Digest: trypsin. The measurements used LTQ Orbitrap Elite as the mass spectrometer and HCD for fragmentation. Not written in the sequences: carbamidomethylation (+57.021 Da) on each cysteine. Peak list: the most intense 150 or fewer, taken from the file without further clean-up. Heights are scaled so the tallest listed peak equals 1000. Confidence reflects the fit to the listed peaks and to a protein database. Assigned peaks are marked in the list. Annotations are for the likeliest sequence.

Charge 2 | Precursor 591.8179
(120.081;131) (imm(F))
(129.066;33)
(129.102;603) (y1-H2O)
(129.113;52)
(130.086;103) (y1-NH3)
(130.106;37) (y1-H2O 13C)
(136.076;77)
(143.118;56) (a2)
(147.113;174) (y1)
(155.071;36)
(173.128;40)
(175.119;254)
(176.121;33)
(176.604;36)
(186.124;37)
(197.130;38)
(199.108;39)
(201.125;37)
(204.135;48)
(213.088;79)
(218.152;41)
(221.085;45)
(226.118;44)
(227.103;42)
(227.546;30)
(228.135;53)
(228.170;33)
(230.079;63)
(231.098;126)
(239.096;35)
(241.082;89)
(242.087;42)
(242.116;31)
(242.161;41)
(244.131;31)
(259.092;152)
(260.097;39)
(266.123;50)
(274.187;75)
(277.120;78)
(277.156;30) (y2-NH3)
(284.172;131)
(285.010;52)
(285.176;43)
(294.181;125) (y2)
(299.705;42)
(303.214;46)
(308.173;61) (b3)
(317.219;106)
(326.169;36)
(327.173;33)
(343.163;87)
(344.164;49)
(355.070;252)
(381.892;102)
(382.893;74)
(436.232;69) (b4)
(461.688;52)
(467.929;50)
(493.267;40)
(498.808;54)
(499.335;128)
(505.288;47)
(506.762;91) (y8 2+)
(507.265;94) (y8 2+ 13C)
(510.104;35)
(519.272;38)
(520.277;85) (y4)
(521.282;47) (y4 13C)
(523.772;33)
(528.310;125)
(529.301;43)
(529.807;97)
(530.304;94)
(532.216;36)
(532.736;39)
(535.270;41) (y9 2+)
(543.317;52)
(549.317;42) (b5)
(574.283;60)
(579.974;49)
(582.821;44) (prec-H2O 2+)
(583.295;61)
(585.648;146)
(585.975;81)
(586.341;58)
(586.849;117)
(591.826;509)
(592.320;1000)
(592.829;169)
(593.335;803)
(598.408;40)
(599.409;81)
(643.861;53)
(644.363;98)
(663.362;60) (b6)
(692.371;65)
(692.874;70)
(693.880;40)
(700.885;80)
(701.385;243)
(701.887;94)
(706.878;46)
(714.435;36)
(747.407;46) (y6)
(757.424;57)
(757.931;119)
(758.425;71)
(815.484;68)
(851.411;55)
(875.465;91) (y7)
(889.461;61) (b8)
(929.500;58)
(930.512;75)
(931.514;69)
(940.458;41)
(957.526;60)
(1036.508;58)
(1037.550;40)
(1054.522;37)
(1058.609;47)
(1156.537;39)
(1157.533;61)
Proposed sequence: LGHQINPEFK
Probability correct: 99%
Modified residues: none
Molecular formula: C54H83N15O15
Bond coverage: 8 of 9
Stretches of unproven order: P7-E8